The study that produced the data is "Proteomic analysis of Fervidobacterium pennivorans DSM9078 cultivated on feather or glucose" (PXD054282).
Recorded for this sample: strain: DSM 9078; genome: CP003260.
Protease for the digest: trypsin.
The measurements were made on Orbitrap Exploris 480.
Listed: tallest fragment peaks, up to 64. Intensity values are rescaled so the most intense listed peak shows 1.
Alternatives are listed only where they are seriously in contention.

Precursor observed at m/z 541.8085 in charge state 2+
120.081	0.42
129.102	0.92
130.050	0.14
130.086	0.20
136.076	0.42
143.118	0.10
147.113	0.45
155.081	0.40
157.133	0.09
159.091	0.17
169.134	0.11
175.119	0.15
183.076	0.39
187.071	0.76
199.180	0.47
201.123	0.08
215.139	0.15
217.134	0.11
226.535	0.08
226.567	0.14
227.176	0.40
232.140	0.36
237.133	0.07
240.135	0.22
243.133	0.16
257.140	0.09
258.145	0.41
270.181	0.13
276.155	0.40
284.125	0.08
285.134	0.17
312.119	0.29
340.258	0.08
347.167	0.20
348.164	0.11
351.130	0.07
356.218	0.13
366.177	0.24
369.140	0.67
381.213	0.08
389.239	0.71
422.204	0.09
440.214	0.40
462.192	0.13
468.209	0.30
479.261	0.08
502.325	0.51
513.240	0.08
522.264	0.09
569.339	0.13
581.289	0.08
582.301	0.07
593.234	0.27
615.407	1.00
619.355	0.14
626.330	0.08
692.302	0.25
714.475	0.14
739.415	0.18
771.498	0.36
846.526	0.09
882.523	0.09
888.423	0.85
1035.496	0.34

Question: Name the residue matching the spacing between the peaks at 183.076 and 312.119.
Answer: Gap of 129.043 observed, consistent with residue mass 129.043 for glutamate (E).

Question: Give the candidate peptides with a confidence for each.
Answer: {"(-17.03)-QAEGVIILEK": 0.99}

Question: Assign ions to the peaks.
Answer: 615.407 = y5 | 129.102 = y1-H2O | 389.239 = y3 | 369.140 = b4 | 502.325 = y4 | 147.113 = y1 | 258.145 = y2-H2O | 155.081 = a2 | 276.155 = y2 | 440.214 = a5 | 183.076 = b2 | 771.498 = y7 | 468.209 = b5 | 312.119 = b3 | 130.086 = y1-NH3 | 714.475 = y6 | 356.218 = ILE internal | 270.181 = GVI internal | 882.523 = y8-H2O | 581.289 = b6 | 340.258 = IIL internal | 284.125 = a3 | 351.130 = b4-H2O

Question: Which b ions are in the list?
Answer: b2, b3, b4, b5 and b6.

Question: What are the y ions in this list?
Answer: y1, y2, y3, y4, y5, y6 and y7.